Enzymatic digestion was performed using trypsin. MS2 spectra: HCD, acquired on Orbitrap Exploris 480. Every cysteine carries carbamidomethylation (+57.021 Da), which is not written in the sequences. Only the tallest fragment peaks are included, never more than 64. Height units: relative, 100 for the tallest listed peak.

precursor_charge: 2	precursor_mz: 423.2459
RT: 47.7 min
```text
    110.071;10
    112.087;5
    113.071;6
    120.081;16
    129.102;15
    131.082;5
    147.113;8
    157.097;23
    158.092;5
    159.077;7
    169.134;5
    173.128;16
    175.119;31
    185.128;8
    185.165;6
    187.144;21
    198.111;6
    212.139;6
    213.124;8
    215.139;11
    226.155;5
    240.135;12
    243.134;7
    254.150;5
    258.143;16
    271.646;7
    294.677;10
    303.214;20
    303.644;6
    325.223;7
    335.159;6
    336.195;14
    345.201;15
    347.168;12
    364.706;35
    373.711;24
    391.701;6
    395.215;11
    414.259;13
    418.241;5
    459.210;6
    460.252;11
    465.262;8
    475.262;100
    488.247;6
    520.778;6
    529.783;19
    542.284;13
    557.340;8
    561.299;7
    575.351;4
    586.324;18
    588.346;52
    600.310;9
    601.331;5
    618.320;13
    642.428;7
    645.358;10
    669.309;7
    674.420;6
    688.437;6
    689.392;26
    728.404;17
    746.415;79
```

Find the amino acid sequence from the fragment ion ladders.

Precursor record: m/z 423.2459 | charge 2+ | neutral mass 844.477 Da.

y series, read from the C-terminus, starting from water plus a proton (19.018):
y1 147.113: +128.095 = K
y2 303.214: +156.101 = R
y3 418.241: +115.027 = D
y4 475.262: +57.021 = G
y5 588.346: +113.084 = L/I
y6 689.392: +101.046 = T
y7 746.415: +57.023 = G
Step from the last y ion to MH+: 99.07 = V

b series, read from the N-terminus, beginning at a proton (1.007):
b ion 157.097: +156.090 = a gap that could be R, or G + V
b ion 258.143: +101.046 = T

Peptide matched to the spectrum: VGTLGDRK, computed mass 844.477 Da. The ladders do not distinguish L from I.

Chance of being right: 0.99
Identified fragments: 147.113 (y1+); 303.214 (y2+); 418.241 (y3+); 475.262 (y4+); 588.346 (y5+); 294.677 (y5++); 689.392 (y6+); 345.201 (y6++); 746.415 (y7+); 373.711 (y7++); 157.097 (b2+); 258.143 (b3+); 336.195 (y6-H2O++); 728.404 (y7-H2O+); 364.706 (y7-H2O++); 240.135 (b3-H2O+); 129.102 (a2+); 131.082 (int GT-CO); 159.077 (int GT); 187.144 (int TL-CO); 215.139 (int TL); 112.087 (imm R-NH3)